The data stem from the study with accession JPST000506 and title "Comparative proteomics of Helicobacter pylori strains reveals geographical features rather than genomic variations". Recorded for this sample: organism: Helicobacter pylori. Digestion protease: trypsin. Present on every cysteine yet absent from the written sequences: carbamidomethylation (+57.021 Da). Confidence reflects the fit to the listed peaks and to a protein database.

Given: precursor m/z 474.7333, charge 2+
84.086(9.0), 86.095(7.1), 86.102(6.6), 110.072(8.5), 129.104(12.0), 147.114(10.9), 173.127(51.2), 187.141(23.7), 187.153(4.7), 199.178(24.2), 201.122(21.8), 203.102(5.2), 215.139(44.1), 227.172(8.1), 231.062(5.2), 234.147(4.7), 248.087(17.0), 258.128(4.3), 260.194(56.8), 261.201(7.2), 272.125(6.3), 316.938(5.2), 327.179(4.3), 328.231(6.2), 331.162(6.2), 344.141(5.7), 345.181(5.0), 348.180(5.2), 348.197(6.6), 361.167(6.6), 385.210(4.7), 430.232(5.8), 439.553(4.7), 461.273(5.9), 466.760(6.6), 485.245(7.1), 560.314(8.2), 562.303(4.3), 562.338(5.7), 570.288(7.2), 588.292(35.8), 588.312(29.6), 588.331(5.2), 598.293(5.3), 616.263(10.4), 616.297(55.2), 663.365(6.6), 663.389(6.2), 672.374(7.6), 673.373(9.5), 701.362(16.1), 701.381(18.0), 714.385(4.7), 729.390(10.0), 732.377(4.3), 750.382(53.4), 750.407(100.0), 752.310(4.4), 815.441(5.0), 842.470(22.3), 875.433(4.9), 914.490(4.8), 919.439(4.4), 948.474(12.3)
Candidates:
#1 KSESGVIND: 0.55
Neutral mass: 947.452 Da
Peak assignments:
* 86.095 = immonium L/I
* 231.062 = y(2)-NH3+
* 248.087 = y(2)+
* 344.141 = y(3)-NH3+
* 345.181 = b(3)+
* 361.167 = y(3)+
* 570.288 = b(6)-H2O+
* 588.292 = b(6)+
* 701.381 = b(7)+
* 815.441 = b(8)+